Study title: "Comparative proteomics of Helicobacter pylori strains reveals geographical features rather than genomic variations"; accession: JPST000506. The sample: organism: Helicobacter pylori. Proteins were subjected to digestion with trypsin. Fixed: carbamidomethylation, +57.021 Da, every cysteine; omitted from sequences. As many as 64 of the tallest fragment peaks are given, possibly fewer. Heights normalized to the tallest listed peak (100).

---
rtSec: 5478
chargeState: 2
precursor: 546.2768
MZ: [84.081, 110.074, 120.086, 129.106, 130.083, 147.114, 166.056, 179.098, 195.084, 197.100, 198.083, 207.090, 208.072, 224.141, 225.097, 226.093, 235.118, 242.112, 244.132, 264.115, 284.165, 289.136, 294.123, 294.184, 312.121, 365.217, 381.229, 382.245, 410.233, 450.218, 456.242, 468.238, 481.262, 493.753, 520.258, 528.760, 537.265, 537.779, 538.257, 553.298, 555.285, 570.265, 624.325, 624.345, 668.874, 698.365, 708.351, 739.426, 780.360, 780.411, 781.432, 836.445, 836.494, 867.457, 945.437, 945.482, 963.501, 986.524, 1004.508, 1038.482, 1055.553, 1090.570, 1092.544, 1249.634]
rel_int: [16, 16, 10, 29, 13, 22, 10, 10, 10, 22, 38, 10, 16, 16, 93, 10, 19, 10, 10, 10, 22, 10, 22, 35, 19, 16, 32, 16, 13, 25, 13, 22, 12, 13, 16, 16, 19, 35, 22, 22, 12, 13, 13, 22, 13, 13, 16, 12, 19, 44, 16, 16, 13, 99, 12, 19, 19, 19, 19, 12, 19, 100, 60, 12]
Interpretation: SHSGVASTAFK
Certainty: almost certain
Molecular formula: C47H74N14O16; Mass error: -1.5 ppm; Backbone bonds with an ion: 8 of 10; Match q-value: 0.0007; Observed mass: 1090.539 Da; Order not shown by the fragments: G4-V5, S7-T8
Peak labels: {"y1": 147.11, "y2": 294.18, "y3": 365.22, "y5": 553.30, "y6": 624.33, "y8": 780.41, "y9": 867.46, "y10": 1004.51, "b2": 225.10, "b3": 312.12, "b5": 468.24, "b10": 945.44, "y1-NH3": 130.08, "y10-H2O": 986.52, "y10-H2O²⁺": 493.75, "b2-H2O": 207.09, "b3-H2O": 294.12, "b5-H2O": 450.22, "b9-H2O": 780.36, "a2": 197.10, "parent-H2O²⁺": 537.27, "parent-NH3²⁺": 537.78, "internal SGV": 244.13, "immonium K-NH3": 84.08, "immonium H": 110.07}